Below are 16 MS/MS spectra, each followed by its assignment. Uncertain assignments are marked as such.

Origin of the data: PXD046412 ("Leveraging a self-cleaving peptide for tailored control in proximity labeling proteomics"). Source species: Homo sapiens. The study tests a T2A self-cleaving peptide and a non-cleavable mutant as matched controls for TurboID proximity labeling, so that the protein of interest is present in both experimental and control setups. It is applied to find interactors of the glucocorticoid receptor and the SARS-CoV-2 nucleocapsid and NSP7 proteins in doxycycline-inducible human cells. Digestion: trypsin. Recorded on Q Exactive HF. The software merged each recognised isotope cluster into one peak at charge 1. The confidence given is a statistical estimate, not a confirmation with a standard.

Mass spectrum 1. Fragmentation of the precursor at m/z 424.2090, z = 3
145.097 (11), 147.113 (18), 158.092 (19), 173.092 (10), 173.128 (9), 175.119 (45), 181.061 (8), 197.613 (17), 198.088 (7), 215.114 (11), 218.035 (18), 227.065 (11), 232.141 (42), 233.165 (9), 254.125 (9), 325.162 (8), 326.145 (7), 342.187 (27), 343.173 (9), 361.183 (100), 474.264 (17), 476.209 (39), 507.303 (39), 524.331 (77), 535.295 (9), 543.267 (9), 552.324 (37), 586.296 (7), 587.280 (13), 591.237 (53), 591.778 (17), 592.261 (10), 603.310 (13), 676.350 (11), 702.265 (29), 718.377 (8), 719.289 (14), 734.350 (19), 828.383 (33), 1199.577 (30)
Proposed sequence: ANRPLQDDEGR, very high, 99%
Error: -0.8 ppm
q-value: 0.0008
Measured neutral mass: 1269.605 Da
Stretches of unproven order: P4-L5
Assignments:
m/z 158.092: a2
m/z 175.119: y1
m/z 215.114: y2-NH3
m/z 232.141: y2
m/z 325.162: b3-NH3
m/z 342.187: b3
m/z 343.173: y3-H2O
m/z 361.183: y3
m/z 476.209: y4
m/z 524.331: a5
m/z 535.295: b5-NH3
m/z 543.267: y9^2+
m/z 552.324: b5
m/z 591.237: y5
m/z 591.778: y10-NH3^2+
m/z 702.265: y6-NH3
m/z 719.289: y6
m/z 1199.577: y10

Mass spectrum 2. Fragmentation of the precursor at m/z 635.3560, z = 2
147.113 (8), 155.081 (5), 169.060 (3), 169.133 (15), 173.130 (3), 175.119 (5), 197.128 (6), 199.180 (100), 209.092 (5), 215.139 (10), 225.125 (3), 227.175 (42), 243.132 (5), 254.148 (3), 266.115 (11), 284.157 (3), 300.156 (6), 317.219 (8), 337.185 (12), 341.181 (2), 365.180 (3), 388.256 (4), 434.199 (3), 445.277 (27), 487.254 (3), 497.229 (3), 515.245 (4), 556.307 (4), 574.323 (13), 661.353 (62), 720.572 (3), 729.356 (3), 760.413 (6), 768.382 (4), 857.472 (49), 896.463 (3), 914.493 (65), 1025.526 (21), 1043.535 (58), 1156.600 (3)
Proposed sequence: no reliable match
Measured neutral mass: 1268.697 Da

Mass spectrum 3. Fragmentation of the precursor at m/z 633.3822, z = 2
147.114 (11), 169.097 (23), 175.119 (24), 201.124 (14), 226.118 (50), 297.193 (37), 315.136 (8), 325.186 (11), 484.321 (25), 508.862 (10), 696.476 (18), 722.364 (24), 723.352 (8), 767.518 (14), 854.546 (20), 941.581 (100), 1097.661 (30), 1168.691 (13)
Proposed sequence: PAGVSSAVIPVLR, very high, 99%
Error: -0.4 ppm
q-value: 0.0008
Measured neutral mass: 1264.750 Da
Stretches of unproven order: V8-I9, P10-L12
Assignments:
m/z 169.097: b2
m/z 175.119: y1
m/z 226.118: b3
m/z 297.193: a4
m/z 325.186: b4
m/z 484.321: y4
m/z 696.476: y6
m/z 767.518: y7
m/z 854.546: y8
m/z 941.581: y9
m/z 1097.661: y11
m/z 1168.691: y12

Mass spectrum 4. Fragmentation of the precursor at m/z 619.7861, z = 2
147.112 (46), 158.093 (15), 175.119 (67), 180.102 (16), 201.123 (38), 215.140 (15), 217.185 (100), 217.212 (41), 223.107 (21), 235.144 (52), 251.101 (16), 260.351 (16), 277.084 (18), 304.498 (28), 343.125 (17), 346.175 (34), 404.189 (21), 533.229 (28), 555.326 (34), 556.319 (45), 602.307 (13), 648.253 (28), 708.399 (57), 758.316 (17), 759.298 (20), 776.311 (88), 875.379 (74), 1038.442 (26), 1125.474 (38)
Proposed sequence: ISYVQDENRD, very high, 99%
Error: +0.1 ppm
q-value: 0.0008
Measured neutral mass: 1237.558 Da
Stretches of unproven order: N8-D10
Assignments:
m/z 201.123: b2
m/z 223.107: int SY-CO
m/z 251.101: int SY
m/z 346.175: b3-H2O
m/z 404.189: y3
m/z 533.229: y4
m/z 648.253: y5
m/z 776.311: y6
m/z 875.379: y7
m/z 1038.442: y8
m/z 1125.474: y9

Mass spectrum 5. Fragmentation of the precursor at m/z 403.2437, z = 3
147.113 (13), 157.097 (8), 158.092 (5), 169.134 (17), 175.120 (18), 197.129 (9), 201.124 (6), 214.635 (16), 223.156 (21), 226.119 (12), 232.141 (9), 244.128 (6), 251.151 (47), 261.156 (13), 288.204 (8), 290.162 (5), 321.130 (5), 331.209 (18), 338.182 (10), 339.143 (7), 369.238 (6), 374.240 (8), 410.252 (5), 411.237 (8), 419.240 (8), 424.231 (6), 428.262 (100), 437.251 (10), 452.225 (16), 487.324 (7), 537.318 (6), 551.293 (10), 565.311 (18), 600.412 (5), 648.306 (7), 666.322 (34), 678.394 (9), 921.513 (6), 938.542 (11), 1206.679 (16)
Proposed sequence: GVISNHLILNK, high, 90%
Error: +0.7 ppm
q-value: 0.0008
Measured neutral mass: 1206.709 Da
Stretches of unproven order: G1-V2, S4-N5
Assignments:
m/z 147.113: y1
m/z 157.097: b2
m/z 244.128: y2-NH3
m/z 261.156: y2
m/z 369.238: y6^2+
m/z 374.240: y3
m/z 487.324: y4
m/z 600.412: y5
m/z 921.513: y8-NH3
m/z 938.542: y8

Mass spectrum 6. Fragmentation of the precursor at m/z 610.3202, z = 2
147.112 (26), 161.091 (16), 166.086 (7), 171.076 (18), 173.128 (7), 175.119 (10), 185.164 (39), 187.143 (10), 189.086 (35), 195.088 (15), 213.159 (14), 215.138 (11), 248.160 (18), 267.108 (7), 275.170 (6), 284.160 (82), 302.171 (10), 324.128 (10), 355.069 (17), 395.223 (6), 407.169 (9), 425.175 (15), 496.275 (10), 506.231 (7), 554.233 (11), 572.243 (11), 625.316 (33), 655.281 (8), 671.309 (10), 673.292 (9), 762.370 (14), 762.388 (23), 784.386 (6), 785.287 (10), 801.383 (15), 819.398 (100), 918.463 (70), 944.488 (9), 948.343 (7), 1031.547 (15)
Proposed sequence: unassigned
Measured neutral mass: 1218.626 Da

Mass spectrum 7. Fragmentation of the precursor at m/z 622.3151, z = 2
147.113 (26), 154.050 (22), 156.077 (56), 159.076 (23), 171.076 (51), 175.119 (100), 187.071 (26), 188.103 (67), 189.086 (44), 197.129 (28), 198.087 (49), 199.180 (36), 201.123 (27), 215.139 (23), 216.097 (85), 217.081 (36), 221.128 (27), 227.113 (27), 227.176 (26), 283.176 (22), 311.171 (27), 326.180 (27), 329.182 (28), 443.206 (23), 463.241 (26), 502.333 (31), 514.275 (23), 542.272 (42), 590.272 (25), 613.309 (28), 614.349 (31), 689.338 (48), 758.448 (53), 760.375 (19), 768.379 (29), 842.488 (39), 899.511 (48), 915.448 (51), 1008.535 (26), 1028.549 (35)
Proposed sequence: NTLFGTFHVAH, very high, 99%
Error: +0.9 ppm
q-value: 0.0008
Measured neutral mass: 1242.616 Da
Stretches of unproven order: N1-T2, G5-F7
Assignments:
m/z 156.077: y1
m/z 188.103: a2
m/z 198.087: b2-H2O
m/z 216.097: b2
m/z 227.113: y2
m/z 311.171: b3-H2O
m/z 326.180: y3
m/z 329.182: b3
m/z 443.206: int GTFH
m/z 463.241: y4
m/z 613.309: parent-H2O^2+
m/z 768.379: y7
m/z 915.448: y8

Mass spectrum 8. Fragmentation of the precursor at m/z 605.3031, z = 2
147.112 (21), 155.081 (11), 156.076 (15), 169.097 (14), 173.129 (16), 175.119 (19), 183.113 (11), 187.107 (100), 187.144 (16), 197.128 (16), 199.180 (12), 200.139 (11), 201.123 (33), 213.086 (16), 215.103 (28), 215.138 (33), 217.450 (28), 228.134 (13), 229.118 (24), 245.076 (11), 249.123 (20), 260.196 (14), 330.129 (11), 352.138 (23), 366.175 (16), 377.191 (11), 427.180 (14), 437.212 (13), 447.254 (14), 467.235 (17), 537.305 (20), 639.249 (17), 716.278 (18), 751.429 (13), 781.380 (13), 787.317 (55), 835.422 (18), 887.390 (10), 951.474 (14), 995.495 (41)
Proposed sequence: DVDETISW[Trp->Kynurenin]IK, high, 85%; other, very low, 15%
Error: -0.7 ppm
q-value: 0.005
Measured neutral mass: 1208.592 Da
Stretches of unproven order: D1-V2, T5-I6, S7-W8
Assignments:
m/z 147.112: y1
m/z 187.107: a2
m/z 215.103: b2
m/z 260.196: y2
m/z 330.129: b3
m/z 537.305: y4
m/z 751.429: y6
m/z 995.495: y8

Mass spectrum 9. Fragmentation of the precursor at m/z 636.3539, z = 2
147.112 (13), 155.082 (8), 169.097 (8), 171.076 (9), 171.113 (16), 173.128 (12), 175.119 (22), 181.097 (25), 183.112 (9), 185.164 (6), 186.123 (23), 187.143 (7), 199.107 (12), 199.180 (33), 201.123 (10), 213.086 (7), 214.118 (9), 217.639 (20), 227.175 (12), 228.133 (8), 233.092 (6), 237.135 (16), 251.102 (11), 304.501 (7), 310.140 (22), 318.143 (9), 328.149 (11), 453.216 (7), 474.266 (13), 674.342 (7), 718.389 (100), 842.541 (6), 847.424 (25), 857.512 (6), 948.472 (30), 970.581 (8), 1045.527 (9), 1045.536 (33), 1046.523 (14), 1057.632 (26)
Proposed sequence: IIPTEPFPTTR, very high, 99%
Error: +0.9 ppm
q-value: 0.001
Measured neutral mass: 1270.693 Da
Stretches of unproven order: P6-F7, P8-T10
Assignments:
m/z 175.119: y1
m/z 199.180: a2
m/z 227.175: b2
m/z 310.140: int PTE-H2O
m/z 328.149: int PTE
m/z 474.266: y4
m/z 718.389: y6
m/z 847.424: y7
m/z 948.472: y8
m/z 1045.527: y9

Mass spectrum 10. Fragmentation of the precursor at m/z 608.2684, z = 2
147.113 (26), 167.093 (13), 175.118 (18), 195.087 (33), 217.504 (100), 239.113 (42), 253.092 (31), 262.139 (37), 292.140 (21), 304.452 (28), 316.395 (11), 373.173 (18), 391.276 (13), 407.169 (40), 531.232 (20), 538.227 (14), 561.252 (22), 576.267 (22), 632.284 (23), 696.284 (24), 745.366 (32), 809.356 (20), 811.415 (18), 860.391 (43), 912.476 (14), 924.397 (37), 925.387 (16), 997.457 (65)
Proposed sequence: PGHDLASM[Oxidation]EDK, very high, 99%
Error: -1.2 ppm
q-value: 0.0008
Measured neutral mass: 1214.522 Da
Stretches of unproven order: P1-G2, A6-E9
Assignments:
m/z 147.113: y1
m/z 262.139: y2
m/z 292.140: b3
m/z 373.173: y3-H2O
m/z 407.169: b4
m/z 531.232: y9^2+
m/z 561.252: y5-CH4SO
m/z 576.267: parent-CH4SO^2+
m/z 632.284: y6-CH4SO
m/z 696.284: y6
m/z 924.397: y8
m/z 997.457: y9-CH4SO

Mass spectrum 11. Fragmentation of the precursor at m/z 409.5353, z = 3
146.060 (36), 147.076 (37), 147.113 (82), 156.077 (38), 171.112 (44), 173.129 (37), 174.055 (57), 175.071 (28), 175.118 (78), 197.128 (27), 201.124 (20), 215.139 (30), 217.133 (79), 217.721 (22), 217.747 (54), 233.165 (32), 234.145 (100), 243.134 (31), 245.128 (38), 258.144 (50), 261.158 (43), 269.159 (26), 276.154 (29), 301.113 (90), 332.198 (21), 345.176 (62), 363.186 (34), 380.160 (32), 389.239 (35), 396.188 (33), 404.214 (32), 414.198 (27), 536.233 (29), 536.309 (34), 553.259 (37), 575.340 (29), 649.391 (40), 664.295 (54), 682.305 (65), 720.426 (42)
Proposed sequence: SSSGLLEW[Trp->Kynurenin]ESK, high, 90%
Error: +1.2 ppm
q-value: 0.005
Measured neutral mass: 1225.584 Da
Stretches of unproven order: S3-L6
Assignments:
m/z 147.076: a2
m/z 147.113: y1
m/z 175.071: b2
m/z 234.145: y2
m/z 258.144: int SGL
m/z 301.113: b4-H2O
m/z 345.176: y3-H2O
m/z 363.186: y3
m/z 414.198: b5-H2O
m/z 536.233: y4-NH3
m/z 553.259: y4
m/z 664.295: y5-H2O
m/z 682.305: y5

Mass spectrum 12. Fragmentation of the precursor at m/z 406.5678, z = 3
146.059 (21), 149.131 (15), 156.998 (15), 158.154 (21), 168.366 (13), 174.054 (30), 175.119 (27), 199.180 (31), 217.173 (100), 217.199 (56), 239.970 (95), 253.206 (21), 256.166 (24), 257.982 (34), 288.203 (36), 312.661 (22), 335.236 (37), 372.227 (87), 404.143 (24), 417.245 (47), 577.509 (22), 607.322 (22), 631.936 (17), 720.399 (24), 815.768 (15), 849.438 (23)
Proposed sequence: AALLELW[Trp->Kynurenin]ELR, high, 90%
Error: -0.0 ppm
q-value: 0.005
Measured neutral mass: 1216.682 Da
Stretches of unproven order: A1-L3
Assignments:
m/z 175.119: y1
m/z 256.166: b3
m/z 288.203: y2
m/z 417.245: y3
m/z 607.322: y4
m/z 720.399: y5
m/z 849.438: y6

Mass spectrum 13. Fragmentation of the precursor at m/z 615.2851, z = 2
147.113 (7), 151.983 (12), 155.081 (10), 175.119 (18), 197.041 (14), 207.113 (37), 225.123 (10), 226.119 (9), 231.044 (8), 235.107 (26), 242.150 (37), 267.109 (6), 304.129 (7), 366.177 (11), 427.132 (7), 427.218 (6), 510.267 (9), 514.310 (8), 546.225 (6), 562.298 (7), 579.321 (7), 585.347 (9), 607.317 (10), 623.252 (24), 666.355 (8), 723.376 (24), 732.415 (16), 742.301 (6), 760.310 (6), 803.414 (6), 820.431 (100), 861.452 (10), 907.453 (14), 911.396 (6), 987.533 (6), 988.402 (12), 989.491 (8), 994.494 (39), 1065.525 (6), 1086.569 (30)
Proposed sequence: SM[Oxidation]SFPTGKSDR with an M+1 precursor, low, 60%; other, low, 40%
Measured neutral mass: 1228.556 Da (M+1 peak)
Assignments:
m/z 175.119: y1
m/z 562.298: y5
m/z 907.453: y8
m/z 994.494: y9

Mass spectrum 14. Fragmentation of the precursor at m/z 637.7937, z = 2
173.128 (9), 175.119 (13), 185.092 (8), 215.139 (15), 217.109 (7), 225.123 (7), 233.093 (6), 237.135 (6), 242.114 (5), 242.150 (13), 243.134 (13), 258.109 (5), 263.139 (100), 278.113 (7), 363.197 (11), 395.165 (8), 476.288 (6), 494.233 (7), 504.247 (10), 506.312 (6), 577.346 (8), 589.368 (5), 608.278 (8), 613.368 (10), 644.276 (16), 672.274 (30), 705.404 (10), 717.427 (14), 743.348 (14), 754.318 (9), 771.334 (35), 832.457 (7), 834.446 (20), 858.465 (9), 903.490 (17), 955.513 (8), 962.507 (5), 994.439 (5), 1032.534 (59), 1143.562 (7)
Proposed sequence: YNEQHVPGSPF, moderate, 75%; other, very low, 25%
Measured neutral mass: 1273.573 Da
Assignments:
m/z 242.114: int PGS
m/z 263.139: y2
m/z 278.113: b2
m/z 395.165: int EQH
m/z 494.233: int EQHV
m/z 504.247: y5
m/z 644.276: a5
m/z 672.274: b5
m/z 743.348: a6
m/z 754.318: b6-NH3
m/z 771.334: b6
m/z 994.439: b9-H2O

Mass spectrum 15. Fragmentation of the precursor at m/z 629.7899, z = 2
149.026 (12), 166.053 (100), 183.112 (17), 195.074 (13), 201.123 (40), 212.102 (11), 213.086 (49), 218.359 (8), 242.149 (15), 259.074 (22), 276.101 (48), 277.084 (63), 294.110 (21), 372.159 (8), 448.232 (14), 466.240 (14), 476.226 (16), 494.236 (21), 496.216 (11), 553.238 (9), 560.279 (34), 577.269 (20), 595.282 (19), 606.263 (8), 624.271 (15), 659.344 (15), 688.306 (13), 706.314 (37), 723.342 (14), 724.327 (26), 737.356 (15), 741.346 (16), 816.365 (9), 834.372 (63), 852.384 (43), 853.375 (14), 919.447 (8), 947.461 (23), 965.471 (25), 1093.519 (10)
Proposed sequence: EVAGHTEQLQM[Oxidation], very high, 99%
Error: -0.6 ppm
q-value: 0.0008
Measured neutral mass: 1257.565 Da
Stretches of unproven order: E1-H5
Assignments:
m/z 166.053: y1
m/z 201.123: a2
m/z 242.149: int QL
m/z 276.101: y2-H2O
m/z 277.084: y2-NH3
m/z 294.110: y2
m/z 466.240: a5
m/z 476.226: b5-H2O
m/z 494.236: b5
m/z 496.216: int HTEQ
m/z 577.269: b6-H2O
m/z 595.282: b6
m/z 706.314: b7-H2O
m/z 724.327: b7
m/z 834.372: b8-H2O
m/z 852.384: b8
m/z 947.461: b9-H2O
m/z 965.471: b9
m/z 1093.519: b10

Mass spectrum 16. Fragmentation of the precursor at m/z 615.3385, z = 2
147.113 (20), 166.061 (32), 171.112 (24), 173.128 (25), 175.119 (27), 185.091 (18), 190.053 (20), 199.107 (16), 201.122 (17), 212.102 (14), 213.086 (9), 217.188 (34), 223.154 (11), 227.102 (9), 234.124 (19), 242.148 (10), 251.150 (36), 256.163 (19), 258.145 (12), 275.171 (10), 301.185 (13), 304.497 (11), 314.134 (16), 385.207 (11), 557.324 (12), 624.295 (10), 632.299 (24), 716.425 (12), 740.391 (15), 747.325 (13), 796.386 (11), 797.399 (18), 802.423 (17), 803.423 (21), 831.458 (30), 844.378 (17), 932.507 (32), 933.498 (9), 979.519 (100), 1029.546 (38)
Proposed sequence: LSPTDVQTIQK, very high, 99%
Error: -3.1 ppm
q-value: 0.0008
Measured neutral mass: 1228.662 Da
Stretches of unproven order: L1-S2, V6-I9
Assignments:
m/z 147.113: y1
m/z 173.128: a2
m/z 201.122: b2
m/z 258.145: y2-NH3
m/z 275.171: y2
m/z 314.134: int PTD
m/z 716.425: y6
m/z 831.458: y7
m/z 932.507: y8
m/z 1029.546: y9